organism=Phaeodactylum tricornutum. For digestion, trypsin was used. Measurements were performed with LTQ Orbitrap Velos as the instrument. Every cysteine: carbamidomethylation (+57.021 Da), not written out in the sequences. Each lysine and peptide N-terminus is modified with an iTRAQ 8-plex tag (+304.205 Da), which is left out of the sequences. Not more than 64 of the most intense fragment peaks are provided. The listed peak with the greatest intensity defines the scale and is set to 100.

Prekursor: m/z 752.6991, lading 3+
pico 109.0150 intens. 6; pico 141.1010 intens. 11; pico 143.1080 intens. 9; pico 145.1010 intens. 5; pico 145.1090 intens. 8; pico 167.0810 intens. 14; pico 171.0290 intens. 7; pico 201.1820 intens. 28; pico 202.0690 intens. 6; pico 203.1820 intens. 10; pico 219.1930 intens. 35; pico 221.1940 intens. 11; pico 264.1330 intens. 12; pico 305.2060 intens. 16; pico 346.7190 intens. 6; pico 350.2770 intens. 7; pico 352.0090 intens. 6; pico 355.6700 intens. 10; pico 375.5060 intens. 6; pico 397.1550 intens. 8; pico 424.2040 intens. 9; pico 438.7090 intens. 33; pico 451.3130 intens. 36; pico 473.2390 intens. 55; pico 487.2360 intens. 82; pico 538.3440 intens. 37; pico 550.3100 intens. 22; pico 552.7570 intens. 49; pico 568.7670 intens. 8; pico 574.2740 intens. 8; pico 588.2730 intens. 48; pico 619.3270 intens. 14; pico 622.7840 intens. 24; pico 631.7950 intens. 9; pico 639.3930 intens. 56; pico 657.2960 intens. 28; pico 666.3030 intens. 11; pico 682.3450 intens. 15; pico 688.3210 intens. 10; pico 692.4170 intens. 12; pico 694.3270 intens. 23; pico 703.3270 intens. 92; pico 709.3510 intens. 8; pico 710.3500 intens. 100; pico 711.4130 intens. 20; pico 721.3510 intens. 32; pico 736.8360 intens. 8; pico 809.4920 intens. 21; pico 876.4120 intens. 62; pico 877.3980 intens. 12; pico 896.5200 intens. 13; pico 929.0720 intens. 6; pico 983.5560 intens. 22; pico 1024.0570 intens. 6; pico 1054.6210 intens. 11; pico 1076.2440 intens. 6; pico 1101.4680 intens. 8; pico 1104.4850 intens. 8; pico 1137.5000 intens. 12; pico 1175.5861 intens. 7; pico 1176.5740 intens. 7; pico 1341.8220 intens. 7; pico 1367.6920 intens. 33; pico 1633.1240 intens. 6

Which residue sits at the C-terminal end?
K, lysine.

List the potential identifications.
SSACPS[+79.9663]PMASSVATSK [almost certain, 99%]

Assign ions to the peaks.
{"346.72": "y4-H2O++", "451.31": "y1+", "538.34": "y2+", "550.31": "b3+", "639.39": "y3+", "682.35": "a4+", "692.42": "y4-H2O+", "710.35": "b4+", "809.49": "y5+", "876.41": "b6-H3PO4+", "896.52": "y6+", "983.56": "y7+", "1104.49": "b8-H3PO4+"}

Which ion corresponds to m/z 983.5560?
At m/z 983.5560 the ion is y7+, which denotes the last 7 residues (SSVATSK), charge 1+.

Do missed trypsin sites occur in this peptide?
No missed sites.